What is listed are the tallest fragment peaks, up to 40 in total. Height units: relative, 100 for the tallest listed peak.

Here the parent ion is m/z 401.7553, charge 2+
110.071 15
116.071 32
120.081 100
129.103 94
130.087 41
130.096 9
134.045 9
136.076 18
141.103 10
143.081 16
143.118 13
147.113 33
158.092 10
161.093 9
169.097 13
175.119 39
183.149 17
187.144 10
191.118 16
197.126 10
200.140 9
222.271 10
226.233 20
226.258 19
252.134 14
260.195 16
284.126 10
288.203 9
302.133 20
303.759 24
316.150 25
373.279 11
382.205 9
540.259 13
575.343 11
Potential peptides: {"KVSDLLK": 0.80, "KVSDLIK": 0.10}
I/L variants: identical fragment masses.
Fragment ions, taking the likeliest candidate: y1-H2O = 129.103; y1-NH3 = 130.087; y1 = 147.113; y2 = 260.195; y5 = 575.343; y3 = 373.279

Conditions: The sample analysed here came from Drosophila melanogaster. The study asks how Drosophila Neuroligin 2 (DNlg2) controls F-actin assembly at the neuromuscular junction. Mass spectrometry was used to find DNlg2-interacting proteins. One experiment used GFP-Trap pull-down of EGFP-tagged DNlg2 against a GFP-only control. The other used GST pull-downs of the extracellular and intracellular DNlg2 fragments incubated with adult fly head lysate. Sample details: extract: affinity pull-down. The digestion used trypsin. Fragmentation: HCD; instrument: Q Exactive.